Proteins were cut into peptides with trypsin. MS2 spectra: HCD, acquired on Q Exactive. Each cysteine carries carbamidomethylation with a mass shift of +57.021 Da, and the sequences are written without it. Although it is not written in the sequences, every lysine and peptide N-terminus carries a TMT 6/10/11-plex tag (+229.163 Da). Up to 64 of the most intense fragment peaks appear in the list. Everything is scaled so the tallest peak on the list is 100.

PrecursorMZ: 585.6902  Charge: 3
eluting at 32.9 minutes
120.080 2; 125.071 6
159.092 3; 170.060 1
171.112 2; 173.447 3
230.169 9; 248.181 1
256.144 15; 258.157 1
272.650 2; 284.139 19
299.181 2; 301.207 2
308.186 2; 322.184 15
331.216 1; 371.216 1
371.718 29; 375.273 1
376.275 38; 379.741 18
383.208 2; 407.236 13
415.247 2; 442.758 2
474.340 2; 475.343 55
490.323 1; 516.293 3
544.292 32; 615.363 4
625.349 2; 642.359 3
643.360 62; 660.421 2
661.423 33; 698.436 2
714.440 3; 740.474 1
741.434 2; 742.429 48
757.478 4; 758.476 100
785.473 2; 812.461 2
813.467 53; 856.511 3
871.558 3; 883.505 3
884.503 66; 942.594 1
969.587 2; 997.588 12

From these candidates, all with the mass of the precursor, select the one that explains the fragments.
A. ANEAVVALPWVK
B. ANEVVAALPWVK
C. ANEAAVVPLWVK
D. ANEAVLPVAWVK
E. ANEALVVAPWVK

Result: B, ANEVVAALPWVK. Matched b and y ions by option: 14 for A, 16 for B, 9 for C, 7 for D and 10 for E.

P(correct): 99%
Fragment assignments: Imm-W 159.092 | int VA 171.112 | intact tag 230.169 | int PW-CO 256.144 | int PW 284.139 | b1 301.207 | y3++ 331.216 | y1 376.275 | y4++ 379.741 | int PWV 383.208 | b2 415.247 | y2 475.343 | a3 516.293 | b3 544.292 | a4 615.363 | b4-H2O 625.349 | b4 643.360 | y3 661.423 | b5 742.429 | y4 758.476 | a6 785.473 | b6 813.467 | a7 856.511 | y5 871.558 | b7 884.503 | y6 942.594 | a8 969.587 | b8 997.588